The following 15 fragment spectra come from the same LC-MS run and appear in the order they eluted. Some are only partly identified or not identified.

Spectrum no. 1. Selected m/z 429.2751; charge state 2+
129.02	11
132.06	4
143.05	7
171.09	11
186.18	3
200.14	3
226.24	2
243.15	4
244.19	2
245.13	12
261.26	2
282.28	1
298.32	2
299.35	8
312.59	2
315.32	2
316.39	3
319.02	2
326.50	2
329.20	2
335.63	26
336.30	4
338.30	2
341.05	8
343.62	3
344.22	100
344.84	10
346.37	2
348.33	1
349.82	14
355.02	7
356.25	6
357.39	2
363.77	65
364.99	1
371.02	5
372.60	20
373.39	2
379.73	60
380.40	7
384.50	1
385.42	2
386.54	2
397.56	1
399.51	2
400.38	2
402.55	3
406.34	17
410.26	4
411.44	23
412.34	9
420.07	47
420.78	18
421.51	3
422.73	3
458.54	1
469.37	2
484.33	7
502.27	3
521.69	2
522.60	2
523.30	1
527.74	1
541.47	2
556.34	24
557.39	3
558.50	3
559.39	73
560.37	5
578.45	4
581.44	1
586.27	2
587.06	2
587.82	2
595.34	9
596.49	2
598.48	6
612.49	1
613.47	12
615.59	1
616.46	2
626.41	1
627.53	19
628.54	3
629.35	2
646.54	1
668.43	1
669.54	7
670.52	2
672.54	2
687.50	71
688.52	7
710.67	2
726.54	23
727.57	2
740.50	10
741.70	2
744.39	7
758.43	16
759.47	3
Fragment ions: -
Candidates, best first: unidentified

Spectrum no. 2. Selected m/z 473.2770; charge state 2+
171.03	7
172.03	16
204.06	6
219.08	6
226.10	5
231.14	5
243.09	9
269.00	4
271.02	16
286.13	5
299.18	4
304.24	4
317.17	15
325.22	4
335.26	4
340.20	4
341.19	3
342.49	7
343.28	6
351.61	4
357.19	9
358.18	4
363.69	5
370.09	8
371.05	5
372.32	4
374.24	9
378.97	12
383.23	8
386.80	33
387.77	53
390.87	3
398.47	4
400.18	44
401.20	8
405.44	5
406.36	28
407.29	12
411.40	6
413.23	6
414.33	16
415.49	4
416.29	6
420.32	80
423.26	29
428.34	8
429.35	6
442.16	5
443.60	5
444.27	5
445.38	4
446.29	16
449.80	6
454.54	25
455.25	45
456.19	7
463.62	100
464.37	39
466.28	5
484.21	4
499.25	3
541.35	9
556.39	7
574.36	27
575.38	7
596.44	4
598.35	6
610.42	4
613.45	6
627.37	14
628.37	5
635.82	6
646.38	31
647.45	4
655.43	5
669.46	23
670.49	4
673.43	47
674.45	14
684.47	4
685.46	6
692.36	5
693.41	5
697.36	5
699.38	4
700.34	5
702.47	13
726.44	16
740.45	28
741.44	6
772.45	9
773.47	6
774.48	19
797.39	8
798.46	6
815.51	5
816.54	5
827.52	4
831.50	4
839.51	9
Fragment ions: -
Candidates, best first: unknown

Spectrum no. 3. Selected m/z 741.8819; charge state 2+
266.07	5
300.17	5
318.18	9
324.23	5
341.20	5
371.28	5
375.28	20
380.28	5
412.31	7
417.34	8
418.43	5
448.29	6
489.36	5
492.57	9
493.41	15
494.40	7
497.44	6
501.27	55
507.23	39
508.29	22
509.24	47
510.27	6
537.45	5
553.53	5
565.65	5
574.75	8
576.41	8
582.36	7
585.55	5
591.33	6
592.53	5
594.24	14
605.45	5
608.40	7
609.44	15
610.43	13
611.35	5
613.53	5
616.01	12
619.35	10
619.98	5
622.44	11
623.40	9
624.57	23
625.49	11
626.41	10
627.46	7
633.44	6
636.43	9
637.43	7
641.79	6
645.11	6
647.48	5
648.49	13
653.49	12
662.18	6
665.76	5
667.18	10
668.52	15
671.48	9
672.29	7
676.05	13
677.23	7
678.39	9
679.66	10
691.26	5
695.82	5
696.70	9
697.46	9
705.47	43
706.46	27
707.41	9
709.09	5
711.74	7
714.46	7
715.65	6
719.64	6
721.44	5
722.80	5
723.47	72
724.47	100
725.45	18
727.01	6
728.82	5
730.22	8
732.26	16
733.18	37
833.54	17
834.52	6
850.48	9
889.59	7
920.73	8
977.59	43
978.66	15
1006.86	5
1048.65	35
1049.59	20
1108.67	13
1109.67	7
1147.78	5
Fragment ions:
375.28: y3
648.49: y6
705.47: y7
833.54: y8
977.59: y10
1048.65: y11
1147.78: y12
668.52: y14^2
1108.67: b12
318.18: b3-H2O
622.44: a7
733.18: precursor-H2O^2
834.52: y8 iso1
978.66: y10 iso1
1049.59: y11 iso1
1109.67: b12 iso1
Candidates, best first: {"FSTVAGSKGSADTVR": "99%"}
Monoisotopic mass: 1481.7474 Da; Precursor mass error: +1.2 ppm; Explained intensity: 25%; Species: Bacillus subtilis

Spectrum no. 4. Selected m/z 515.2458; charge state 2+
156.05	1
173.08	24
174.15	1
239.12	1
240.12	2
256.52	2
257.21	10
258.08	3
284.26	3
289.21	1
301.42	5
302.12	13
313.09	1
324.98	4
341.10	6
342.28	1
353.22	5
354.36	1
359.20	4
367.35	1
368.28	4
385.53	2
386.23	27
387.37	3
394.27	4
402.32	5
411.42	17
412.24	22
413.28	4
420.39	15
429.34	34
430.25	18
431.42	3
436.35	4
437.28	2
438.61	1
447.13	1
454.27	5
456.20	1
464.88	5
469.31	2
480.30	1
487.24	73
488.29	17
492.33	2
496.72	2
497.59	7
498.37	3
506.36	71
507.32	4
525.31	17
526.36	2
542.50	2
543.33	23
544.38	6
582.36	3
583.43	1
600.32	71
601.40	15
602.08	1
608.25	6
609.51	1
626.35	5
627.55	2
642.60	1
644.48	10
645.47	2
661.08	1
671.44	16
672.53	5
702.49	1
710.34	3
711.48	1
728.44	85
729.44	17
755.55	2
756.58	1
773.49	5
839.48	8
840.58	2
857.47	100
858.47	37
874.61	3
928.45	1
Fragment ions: -
Candidates, best first: unassigned

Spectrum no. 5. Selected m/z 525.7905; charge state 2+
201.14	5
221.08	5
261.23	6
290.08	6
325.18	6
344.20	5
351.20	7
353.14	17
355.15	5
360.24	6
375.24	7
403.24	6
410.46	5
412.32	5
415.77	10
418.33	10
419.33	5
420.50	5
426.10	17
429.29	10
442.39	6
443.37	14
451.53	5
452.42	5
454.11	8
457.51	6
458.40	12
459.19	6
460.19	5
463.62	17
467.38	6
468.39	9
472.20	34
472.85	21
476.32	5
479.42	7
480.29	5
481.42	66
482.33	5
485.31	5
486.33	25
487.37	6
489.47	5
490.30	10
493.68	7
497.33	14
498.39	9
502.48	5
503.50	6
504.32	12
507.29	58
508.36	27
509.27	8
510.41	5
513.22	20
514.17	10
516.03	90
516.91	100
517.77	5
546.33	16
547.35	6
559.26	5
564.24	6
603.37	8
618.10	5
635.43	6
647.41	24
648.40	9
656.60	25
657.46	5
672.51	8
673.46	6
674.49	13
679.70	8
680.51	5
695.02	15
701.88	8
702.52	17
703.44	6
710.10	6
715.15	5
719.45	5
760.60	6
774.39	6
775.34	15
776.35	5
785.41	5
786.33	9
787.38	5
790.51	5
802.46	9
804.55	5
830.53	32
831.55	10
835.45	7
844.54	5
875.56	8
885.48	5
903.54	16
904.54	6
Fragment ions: -
Candidates, best first: none found

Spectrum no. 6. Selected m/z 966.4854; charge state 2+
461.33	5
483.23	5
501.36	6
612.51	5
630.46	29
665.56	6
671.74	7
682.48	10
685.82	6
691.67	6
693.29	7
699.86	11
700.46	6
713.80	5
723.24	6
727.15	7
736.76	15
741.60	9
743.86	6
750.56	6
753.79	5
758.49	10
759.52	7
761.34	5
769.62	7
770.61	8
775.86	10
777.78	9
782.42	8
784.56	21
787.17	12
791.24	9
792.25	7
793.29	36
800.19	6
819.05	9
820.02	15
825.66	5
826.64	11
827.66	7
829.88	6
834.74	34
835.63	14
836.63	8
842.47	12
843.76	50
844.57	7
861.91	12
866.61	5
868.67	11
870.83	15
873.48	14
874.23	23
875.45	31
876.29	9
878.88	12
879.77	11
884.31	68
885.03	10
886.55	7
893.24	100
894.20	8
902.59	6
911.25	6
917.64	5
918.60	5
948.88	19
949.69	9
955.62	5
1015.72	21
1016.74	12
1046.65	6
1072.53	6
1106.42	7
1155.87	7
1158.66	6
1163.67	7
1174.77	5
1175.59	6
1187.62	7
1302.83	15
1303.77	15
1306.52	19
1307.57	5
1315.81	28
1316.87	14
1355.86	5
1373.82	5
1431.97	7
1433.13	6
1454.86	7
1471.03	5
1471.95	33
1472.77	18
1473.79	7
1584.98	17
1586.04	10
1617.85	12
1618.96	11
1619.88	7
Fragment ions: -
Candidates, best first: no confident match

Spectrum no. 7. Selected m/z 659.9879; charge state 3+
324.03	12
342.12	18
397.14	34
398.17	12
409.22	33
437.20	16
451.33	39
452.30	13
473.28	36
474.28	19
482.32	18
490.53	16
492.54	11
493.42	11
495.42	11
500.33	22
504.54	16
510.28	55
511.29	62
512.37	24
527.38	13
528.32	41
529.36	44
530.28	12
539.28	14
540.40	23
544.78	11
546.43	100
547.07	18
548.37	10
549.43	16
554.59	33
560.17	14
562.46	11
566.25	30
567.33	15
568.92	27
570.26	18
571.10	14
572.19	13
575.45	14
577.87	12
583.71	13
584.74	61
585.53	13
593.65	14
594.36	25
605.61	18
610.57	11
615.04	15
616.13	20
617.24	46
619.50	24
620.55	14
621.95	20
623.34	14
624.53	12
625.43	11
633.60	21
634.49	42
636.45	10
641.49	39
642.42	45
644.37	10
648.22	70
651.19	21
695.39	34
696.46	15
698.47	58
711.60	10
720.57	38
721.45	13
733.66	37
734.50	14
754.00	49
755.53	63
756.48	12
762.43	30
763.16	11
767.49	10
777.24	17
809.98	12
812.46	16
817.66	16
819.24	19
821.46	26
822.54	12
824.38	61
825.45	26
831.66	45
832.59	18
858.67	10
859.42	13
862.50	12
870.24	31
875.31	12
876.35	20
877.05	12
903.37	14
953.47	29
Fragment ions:
451.33: y3
566.25: y4
695.39: y5
824.38: y6
953.47: y7
570.26: y8^2
634.49: y9^2
698.47: y10^2
762.43: y11^2
819.24: y12^2
546.43: y12^3
617.24: y14^3
342.12: b3
577.87: b9^2
642.42: b10^2
510.28: b12^3
452.30: y3 iso1
567.33: y4 iso1
696.46: y5 iso1
825.45: y6 iso1
Candidates, best first: {"EPDIQKKWEEEDIYR": "99%"}
Monoisotopic mass: 1976.9480 Da; Precursor mass error: -3.1 ppm; Explained intensity: 30%; Species: Bacillus subtilis

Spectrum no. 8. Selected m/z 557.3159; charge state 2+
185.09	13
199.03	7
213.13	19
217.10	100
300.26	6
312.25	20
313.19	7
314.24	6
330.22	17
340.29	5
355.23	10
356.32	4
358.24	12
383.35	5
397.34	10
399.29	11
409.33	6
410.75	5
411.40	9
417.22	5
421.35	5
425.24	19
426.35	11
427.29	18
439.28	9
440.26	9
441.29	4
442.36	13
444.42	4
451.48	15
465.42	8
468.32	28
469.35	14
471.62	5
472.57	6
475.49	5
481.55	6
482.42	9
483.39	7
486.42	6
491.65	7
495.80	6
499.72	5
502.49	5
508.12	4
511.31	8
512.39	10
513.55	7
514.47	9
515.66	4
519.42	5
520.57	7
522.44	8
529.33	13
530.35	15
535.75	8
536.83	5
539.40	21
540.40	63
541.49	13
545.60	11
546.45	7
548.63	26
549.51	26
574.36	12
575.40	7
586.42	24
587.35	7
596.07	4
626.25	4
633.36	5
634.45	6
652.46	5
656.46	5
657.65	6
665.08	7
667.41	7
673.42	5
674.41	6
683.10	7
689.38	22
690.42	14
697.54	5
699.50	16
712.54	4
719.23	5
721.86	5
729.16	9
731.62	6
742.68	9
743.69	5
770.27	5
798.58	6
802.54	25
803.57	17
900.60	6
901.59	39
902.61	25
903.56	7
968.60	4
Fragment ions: -
Candidates, best first: not identified

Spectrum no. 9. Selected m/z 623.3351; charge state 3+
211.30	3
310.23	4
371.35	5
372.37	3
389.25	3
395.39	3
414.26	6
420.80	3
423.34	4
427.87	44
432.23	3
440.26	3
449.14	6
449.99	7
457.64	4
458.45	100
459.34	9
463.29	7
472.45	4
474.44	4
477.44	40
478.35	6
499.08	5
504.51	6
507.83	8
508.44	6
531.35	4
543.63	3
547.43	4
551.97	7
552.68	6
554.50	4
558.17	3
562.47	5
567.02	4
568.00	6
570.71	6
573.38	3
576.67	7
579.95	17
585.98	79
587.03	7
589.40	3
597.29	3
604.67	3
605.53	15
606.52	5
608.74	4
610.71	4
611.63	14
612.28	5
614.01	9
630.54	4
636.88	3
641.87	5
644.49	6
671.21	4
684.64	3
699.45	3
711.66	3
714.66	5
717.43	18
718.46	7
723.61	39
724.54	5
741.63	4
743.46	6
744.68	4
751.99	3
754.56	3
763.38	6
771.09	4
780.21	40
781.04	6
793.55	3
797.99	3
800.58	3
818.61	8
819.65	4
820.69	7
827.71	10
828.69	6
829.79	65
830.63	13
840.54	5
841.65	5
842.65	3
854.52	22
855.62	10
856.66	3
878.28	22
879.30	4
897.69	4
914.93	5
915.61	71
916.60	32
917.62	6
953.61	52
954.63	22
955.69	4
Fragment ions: -
Candidates, best first: no reliable match

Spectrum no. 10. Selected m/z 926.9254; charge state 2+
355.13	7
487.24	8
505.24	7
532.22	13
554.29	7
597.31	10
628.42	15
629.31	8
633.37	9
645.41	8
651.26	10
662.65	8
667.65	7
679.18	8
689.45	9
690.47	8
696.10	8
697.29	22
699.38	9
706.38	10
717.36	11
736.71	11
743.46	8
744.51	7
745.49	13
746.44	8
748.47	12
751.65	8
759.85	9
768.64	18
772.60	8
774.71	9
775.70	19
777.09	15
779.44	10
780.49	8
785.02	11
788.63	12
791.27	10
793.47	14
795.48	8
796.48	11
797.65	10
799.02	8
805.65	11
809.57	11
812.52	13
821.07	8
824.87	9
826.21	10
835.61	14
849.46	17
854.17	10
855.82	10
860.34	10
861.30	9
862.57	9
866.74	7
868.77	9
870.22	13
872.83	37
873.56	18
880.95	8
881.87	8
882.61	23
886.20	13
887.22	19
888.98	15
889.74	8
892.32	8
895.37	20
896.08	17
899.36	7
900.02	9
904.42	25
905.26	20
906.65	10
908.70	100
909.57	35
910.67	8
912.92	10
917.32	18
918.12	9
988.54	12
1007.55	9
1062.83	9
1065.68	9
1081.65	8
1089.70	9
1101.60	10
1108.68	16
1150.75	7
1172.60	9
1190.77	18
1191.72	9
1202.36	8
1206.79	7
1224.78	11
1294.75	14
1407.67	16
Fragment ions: -
Candidates, best first: unknown

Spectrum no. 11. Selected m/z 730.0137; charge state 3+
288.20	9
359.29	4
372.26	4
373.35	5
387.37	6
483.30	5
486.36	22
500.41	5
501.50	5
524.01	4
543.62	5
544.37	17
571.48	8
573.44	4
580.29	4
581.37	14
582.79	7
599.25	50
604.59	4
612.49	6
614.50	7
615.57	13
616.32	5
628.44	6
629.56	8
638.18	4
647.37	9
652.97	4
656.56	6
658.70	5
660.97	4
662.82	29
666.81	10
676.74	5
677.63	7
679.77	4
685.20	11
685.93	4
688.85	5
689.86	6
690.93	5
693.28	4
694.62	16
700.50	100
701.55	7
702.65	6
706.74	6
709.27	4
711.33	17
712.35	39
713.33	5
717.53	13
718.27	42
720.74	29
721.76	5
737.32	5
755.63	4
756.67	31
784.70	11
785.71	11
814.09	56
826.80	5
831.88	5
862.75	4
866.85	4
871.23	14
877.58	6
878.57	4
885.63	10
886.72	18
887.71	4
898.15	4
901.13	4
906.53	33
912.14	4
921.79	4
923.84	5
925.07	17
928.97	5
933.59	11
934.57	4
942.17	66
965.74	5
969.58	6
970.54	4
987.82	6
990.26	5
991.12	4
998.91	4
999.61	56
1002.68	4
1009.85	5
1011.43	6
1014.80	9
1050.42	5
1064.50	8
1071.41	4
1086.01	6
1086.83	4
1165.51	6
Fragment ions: -
Candidates, best first: not identified

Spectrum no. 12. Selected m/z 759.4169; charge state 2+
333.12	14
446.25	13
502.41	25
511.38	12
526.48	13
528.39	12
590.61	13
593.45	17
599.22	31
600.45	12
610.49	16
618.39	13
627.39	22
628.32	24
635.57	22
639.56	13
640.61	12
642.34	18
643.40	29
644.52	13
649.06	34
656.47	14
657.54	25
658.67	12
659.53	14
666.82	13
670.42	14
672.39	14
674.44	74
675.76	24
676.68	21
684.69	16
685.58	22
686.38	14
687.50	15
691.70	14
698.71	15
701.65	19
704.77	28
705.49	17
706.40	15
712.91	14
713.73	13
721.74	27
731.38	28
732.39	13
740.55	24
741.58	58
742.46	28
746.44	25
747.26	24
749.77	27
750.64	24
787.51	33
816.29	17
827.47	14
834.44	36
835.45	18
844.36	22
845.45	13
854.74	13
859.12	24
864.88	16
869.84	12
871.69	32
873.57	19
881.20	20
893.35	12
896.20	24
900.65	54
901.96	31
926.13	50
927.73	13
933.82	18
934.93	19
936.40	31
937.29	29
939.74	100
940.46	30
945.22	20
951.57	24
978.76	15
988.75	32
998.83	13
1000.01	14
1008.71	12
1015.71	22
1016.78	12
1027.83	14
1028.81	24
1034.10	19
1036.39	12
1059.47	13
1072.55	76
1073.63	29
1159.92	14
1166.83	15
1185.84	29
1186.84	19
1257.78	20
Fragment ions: -
Candidates, best first: no confident match

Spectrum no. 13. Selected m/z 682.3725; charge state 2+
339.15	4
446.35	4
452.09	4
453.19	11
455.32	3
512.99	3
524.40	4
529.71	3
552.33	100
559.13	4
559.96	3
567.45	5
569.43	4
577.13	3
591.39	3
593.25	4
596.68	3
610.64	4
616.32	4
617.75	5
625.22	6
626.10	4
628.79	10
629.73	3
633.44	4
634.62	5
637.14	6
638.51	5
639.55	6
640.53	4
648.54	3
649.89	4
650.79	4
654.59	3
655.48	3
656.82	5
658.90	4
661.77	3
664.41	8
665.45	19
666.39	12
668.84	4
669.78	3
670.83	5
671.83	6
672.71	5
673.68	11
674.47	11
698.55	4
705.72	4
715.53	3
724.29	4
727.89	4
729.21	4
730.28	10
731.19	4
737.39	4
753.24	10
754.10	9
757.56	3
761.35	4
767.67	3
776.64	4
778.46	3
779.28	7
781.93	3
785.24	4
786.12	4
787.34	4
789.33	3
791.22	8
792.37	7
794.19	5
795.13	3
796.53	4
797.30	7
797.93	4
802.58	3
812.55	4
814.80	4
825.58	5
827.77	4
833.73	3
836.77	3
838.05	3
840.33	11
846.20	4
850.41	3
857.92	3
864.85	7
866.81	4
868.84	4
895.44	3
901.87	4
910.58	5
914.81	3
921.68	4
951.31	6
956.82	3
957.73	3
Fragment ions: -
Candidates, best first: no reliable match

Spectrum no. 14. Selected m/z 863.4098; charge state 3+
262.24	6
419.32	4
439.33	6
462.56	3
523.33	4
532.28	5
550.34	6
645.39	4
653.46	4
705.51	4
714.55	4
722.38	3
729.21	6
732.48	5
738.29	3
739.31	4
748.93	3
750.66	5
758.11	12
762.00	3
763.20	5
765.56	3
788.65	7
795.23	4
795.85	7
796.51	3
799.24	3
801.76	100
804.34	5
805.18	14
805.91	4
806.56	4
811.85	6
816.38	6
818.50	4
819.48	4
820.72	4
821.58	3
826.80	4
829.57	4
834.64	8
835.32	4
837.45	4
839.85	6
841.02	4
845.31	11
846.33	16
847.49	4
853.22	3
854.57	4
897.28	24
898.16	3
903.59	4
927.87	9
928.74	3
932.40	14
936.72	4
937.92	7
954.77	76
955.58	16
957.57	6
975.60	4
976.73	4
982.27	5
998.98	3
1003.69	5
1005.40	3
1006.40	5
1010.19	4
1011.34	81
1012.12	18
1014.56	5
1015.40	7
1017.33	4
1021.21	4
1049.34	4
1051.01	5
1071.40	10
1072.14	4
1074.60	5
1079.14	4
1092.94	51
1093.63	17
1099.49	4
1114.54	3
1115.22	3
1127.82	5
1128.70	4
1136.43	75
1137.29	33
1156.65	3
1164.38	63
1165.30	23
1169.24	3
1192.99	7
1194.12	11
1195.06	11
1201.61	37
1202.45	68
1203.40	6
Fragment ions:
262.24: y2
805.18: y13^2
897.28: y15^2
954.77: y16^2
1011.34: y17^2
1092.94: y18^2
1136.43: y19^2
758.11: y19^3
1201.61: y20^2
801.76: y20^3
1164.38: b20^2
Candidates, best first: {"SVMSYIDAINLAMKEEMERDSR": "85%"}
Monoisotopic mass: 2587.2080 Da; Precursor mass error: -0.2 ppm; Explained intensity: 48%; Species: Bacillus subtilis

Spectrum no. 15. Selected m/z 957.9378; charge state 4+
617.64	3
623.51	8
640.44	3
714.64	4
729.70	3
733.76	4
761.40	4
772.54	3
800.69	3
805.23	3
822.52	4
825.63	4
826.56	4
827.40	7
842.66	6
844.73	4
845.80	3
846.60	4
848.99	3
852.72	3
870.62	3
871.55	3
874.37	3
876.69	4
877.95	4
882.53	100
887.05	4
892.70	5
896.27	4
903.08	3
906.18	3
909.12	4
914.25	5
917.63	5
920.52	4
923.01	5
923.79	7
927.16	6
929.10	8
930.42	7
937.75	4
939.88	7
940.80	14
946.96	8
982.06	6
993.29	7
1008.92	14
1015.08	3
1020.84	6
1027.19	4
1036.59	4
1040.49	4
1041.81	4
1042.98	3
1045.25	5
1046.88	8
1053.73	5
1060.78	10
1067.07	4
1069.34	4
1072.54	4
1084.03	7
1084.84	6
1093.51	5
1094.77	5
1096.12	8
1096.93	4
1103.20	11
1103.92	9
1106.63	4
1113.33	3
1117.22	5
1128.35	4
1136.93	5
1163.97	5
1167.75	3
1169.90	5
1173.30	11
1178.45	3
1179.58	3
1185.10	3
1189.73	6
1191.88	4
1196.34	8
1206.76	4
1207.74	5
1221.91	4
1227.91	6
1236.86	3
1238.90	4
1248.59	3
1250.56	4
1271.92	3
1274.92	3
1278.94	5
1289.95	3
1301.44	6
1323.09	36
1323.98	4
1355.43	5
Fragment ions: -
Candidates, best first: no confident match

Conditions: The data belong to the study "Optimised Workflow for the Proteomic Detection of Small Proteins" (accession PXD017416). The sample analysed here came from Bacillus subtilis subsp. subtilis str. 168. Recorded for this sample: strain: 168 trp+; material: cells (intracellular proteins); extract: Arg-C digest; method: LTQ Orbitrap Elite, CID. Fragmented by CID. Fragment tolerance: 0.5 m/z.